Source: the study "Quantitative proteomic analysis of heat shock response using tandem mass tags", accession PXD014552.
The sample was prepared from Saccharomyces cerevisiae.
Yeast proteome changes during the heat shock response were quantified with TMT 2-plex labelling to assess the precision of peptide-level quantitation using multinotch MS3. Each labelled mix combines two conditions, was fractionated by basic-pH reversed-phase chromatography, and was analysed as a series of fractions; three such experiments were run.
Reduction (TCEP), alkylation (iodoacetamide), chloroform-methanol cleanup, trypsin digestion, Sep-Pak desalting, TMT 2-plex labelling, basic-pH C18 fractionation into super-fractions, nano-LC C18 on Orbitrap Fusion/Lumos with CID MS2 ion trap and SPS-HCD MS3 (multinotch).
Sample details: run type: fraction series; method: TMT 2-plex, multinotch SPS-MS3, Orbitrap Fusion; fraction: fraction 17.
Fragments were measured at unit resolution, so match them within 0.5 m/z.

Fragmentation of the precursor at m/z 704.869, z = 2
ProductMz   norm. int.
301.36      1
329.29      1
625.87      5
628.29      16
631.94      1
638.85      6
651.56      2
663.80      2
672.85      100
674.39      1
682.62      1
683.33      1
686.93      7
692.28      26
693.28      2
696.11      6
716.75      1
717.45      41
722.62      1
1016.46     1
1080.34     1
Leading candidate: unassigned